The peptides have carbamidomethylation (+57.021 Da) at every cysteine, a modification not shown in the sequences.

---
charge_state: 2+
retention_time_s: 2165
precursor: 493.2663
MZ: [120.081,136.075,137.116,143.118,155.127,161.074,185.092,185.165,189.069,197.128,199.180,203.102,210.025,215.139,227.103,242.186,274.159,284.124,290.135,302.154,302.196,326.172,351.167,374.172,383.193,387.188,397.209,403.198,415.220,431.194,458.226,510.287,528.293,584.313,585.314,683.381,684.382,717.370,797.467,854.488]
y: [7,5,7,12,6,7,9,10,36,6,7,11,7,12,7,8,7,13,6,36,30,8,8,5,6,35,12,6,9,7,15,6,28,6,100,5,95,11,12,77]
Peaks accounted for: y1 +K[Label:13C(6)15N(2)] 155.127 | y2 +F 302.196 | y4 +PE 528.293 | y5 +G 585.314 | y6 +V 684.382 | y7 +I 797.467 | y8 +G 854.488 | b2 +MG 189.069 | b3 +I 302.154 | y1-H2O 137.116 | a2 161.074 | a3 274.159 | internal PE 227.103 | internal GPE 284.124 | internal PEF 374.172 | internal VGPE 383.193 | internal GPEF 431.194 | Imm-F 120.081
Assignment: MGIVGPEFK[Label:13C(6)15N(2)]
ID confidence: almost certain
Elemental formula: C39[13C]6H72N8[15N]2O12S | Monoisotopic mass: 984.5194 Da | Mass error: -1.4 ppm | Intensity explained: 69% | Bond coverage: 7 of 8 | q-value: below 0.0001 | Taxon: Homo sapiens | Neutral mass: 984.518 Da | Order not shown by the fragments: P6-E7

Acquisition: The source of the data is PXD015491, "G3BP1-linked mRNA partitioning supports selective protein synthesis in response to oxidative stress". Species: Homo sapiens. Sample conditions: strain: PC-3; material: cells; extract: streptavidin pull-down of APEX-biotinylated proteins; silac mix: light empty-vector APEX control and heavy APEX-G3BP1. The protease here was trypsin. Fragmentation was carried out by HCD, with Orbitrap Fusion Lumos as the instrument.